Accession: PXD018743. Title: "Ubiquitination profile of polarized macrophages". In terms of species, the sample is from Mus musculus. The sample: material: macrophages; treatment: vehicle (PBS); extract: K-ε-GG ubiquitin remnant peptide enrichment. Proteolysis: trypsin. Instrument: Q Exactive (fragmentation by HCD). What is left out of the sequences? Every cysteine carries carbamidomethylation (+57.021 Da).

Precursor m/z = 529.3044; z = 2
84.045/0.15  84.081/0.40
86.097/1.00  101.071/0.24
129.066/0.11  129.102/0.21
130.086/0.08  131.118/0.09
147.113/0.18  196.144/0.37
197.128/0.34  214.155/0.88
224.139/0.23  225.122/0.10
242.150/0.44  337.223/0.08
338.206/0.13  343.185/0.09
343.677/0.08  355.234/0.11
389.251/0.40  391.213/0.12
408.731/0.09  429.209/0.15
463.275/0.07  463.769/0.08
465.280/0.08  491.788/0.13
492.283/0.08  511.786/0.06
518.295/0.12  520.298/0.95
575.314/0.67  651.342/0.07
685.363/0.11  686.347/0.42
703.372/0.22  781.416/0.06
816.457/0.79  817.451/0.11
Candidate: QILQGEK[+114.0429]K - firm
Mass error: +1.4 ppm | Backbone bonds with an ion: 6 of 7 | Measured neutral mass: 1056.594 Da
Ions assigned:
84.045 imm. E-H2O
84.081 imm. K-NH3
86.097 imm. L/I
101.071 a1
129.102 y1-H2O
130.086 y1-NH3
147.113 y1
214.155 a2
224.139 b2-H2O
225.122 b2-NH3
242.150 b2
337.223 b3-H2O
338.206 b3-NH3
343.185 y5-H2O²⁺
343.677 y5-NH3²⁺
355.234 b3
389.251 y2
408.731 y6²⁺
429.209 int GEK[+114.0429]
518.295 y3
520.298 parent-H2O²⁺
575.314 y4
651.342 b6-H2O
685.363 y5-H2O
686.347 y5-NH3
703.372 y5
816.457 y6